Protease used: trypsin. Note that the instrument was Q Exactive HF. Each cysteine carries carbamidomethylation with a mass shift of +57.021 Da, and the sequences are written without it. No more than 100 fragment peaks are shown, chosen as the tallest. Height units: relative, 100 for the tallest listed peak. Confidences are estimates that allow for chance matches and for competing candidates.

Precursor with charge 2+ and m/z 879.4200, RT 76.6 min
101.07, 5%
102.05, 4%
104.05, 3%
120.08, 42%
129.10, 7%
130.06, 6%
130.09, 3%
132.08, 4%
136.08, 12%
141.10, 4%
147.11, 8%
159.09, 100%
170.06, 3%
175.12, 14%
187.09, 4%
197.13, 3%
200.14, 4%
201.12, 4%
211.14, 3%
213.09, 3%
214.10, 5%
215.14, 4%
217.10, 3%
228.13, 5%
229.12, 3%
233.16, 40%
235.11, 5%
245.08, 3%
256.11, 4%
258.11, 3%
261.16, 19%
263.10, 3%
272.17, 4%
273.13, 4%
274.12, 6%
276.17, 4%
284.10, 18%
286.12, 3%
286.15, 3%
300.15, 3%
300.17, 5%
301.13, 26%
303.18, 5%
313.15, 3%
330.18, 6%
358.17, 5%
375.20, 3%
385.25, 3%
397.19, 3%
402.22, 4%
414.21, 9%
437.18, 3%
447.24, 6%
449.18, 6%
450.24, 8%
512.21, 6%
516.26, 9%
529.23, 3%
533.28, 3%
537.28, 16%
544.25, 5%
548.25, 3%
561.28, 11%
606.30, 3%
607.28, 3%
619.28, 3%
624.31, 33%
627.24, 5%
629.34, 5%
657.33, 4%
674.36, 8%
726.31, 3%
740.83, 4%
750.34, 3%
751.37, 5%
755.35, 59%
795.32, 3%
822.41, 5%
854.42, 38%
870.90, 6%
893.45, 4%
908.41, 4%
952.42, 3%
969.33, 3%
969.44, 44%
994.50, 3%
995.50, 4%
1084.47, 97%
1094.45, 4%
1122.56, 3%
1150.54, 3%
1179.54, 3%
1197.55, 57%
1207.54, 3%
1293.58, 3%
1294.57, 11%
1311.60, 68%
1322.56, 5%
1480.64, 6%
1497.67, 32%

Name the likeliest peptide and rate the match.
FLWNLDDVMSSFQR [99%]

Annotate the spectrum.
imm(W) = 159.09, y9 = 1084.47, y11 = 1311.60, y6 = 755.35, y10 = 1197.55, y8 = 969.44, imm(F) = 120.08, a2 = 233.16, y7 = 854.42, y5 = 624.31, y12 = 1497.67, internal WN = 301.13, b2 = 261.16, y4 = 537.28, y1 = 175.12, b4 = 561.28, y11-NH3 = 1294.57, internal LWN = 414.21, y3 = 450.24, b5 = 674.36, y12-NH3 = 1480.64, b3 = 447.24, p-NH3++ = 870.90, internal LW = 300.17, internal NL = 228.13, y2 = 303.18, imm(Q) = 101.07, b4-NH3 = 544.25, internal SF = 235.11, internal LW-CO = 272.17, internal LD-CO = 201.12, b5-NH3 = 657.33, internal WN-CO = 273.13, y12-NH3++ = 740.83, internal NL-CO = 200.14, y5-H2O = 606.30, y2-NH3 = 286.15, internal LD = 229.12, y10-H2O = 1179.54, imm(M) = 104.05, a4 = 533.28, y8-NH3 = 952.42, internal SF-H2O = 217.10, y5-NH3 = 607.28, y11-H2O = 1293.58

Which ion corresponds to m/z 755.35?
The peak at m/z 755.35 is assigned to y6, which represents the last 6 residues (MSSFQR), charge 1+.

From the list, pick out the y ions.
y1, y2, y3, y4, y5, y6, y7, y8, y9, y10, y11 and y12.